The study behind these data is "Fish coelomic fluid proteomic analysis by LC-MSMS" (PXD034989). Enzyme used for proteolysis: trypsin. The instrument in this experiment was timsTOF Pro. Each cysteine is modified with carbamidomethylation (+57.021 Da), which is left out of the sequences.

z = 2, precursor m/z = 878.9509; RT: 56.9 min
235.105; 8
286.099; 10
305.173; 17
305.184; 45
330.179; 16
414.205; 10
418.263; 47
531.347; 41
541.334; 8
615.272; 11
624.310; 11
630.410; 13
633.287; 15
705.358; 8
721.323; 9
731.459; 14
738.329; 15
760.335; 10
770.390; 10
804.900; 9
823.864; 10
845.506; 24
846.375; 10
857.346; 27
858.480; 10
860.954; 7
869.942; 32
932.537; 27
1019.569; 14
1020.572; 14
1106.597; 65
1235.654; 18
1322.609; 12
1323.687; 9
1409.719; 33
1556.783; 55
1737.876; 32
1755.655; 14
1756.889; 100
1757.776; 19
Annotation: [(305.184, "y3"), (418.263, "y4"), (531.347, "y5"), (630.410, "y6"), (731.459, "y7"), (845.506, "y8"), (932.537, "y9"), (1019.569, "y10"), (1106.597, "y11"), (1235.654, "y12"), (1409.719, "y14"), (705.358, "y14^2"), (1556.783, "y15"), (738.329, "b7"), (770.390, "y15-NH3^2"), (330.179, "b3-H2O"), (633.287, "b6-H2O"), (1322.609, "b13-NH3"), (869.942, "precursor-H2O^2"), (1756.889, "precursor"), (235.105, "int. SF"), (1020.572, "y10 13C")]
Best candidate: ISFSSESSSNTVILTGK
Est. probability: 0.70
Next best: LSFSSESSSNTVILTGK (0.25)
Mass alone cannot separate the I and L versions.